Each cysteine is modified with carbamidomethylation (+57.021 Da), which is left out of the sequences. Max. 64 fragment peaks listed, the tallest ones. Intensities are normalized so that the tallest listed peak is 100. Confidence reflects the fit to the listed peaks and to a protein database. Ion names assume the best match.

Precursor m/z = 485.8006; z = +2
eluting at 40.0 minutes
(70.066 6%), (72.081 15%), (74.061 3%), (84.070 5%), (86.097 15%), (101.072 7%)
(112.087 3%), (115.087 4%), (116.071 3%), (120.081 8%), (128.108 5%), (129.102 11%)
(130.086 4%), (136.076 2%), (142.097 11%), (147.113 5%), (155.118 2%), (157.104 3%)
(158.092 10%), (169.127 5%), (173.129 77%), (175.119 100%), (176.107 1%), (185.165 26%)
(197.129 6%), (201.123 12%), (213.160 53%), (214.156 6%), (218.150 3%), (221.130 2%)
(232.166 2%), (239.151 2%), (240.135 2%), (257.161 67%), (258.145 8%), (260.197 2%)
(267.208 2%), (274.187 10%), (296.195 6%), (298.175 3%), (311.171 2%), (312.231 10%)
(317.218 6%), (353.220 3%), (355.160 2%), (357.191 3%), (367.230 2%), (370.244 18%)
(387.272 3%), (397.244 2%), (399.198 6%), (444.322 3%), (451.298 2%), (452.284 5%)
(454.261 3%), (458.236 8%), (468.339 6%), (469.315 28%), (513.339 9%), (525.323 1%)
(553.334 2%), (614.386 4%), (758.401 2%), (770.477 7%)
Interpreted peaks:
* 147.113 = y1
* 218.150 = y2
* 317.218 = y3
* 513.339 = y5
* 614.386 = y6
* 770.477 = y8
* 201.123 = b2
* 258.145 = b3
* 129.102 = y1-H2O
* 130.086 = y1-NH3
* 240.135 = b3-H2O
* 74.061 = a1
* 173.129 = a2
* 296.195 = internal-PVV
* 298.175 = internal-VTP
* 397.244 = internal-VTPV
* 70.066 = P immonium
* 72.081 = V immonium
Proposed peptide: TVGVTPVVAK
Chance of being right: 99%
Formula: C44H79N11O13
Calculated mass: 969.5859 Da
Precursor mass error: +0.8 ppm
Cleavages seen: 7 of 9
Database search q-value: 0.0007
Source protein: RNA methyltransferase, TrmH family, group 3 (SP_1457, A0A0H2UQY3)
Protein's organism: Streptococcus pneumoniae
Neutral mass: 969.587 Da
Order not shown by the fragments: T1-V2, P6-V7

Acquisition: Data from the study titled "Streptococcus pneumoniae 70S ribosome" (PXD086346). The sample under study is from Streptococcus pneumoniae TIGR4. Purified 70S ribosomes were lysed in LDS buffer with nuclease. 20 µg of protein was run partway into a 10% Bis-Tris gel and Coomassie stained. Each lane was cut into three slices and digested with trypsin. LC-MS/MS on a Q Exactive HF. Conditions of this sample: strain: TIGR4; material: purified 70S ribosome; extract: in-gel trypsin digest, three gel slices. Peptides were generated by digestion with trypsin. Acquisition was done on Q Exactive HF.